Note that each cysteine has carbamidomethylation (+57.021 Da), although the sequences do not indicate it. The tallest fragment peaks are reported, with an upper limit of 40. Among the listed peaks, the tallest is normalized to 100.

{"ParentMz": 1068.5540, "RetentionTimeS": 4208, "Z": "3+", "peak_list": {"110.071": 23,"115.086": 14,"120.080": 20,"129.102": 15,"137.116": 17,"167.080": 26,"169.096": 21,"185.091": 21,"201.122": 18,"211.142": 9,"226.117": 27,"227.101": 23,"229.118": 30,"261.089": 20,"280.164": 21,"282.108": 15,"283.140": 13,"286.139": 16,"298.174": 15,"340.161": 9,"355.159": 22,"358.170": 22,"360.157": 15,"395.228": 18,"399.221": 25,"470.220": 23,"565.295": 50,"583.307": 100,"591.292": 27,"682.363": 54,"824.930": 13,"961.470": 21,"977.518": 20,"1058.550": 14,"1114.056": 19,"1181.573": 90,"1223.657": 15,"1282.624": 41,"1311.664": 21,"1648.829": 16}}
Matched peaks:
immonium H	110.07
int(PS-H2O)	167.08
int(PA)	169.10
int(PS)	185.09
int(SL)	201.12
int(LP)	211.14
int(PQ)	226.12
int(PE)	227.10
int(LD)	229.12
int(PSL-H2O)	280.16
int(GPQ)	283.14
b3+	286.14
int(PSL)	298.17
y3-H2O+	340.16
int(PEQ)	355.16
y3+	358.17
int(PSLP)	395.23
b5+	470.22
b6-H2O+	565.30
b6+	583.31
y10++	591.29
b10+	977.52
y21++	1114.06
y10+	1181.57
y11+	1282.62
Putative IDs:
- GLDPSLPSPLPNLGPQGPALTPEQENILHTT	0.60

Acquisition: The sample derives from Homo sapiens. Experimental condition: material: cell lysate; method: SILAC, Q Exactive; silac pair: MCF-10A vs MCF-7. The data were collected using HCD fragmentation.